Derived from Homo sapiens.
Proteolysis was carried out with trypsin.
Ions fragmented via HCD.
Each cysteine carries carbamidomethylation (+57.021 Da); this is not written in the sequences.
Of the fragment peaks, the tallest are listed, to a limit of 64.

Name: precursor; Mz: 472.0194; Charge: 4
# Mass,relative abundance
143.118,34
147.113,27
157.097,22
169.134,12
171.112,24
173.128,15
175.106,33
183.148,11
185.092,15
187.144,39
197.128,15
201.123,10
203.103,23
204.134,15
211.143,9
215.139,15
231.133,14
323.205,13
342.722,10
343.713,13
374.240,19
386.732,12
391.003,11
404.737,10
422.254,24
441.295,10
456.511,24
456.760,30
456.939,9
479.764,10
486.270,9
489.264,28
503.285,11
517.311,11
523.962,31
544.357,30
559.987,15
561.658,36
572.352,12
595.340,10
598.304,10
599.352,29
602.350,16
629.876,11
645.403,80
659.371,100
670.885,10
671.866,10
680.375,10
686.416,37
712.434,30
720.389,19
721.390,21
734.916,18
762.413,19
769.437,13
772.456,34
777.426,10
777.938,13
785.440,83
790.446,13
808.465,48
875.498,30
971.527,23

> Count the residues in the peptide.
16 amino acid residues.

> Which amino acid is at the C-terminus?
Lysine [K].

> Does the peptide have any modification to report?
No, none.

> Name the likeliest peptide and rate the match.
TTLTERVLYYTGRIAK - 99%

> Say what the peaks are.
147.113 is y1; 175.106 is a2; 185.092 is b2-18; 201.123 is y2-17; 203.103 is b2; 323.205 is y6^2; 404.737 is y7^2; 486.270 is y8^2; 523.962 is y13^3; 544.357 is y5; 561.658 is y14^3; 595.340 is y15^3; 645.403 is y6; 734.916 is y12^2; 785.440 is y13^2; 808.465 is y7; 971.527 is y8

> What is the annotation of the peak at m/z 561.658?
m/z 561.658: y14^3, the last 14 residues (LTERVLYYTGRIAK), charge 3+.

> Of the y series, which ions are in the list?
y1, y5, y6, y7, y8, y12, y13, y14 and y15.

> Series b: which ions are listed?
b2.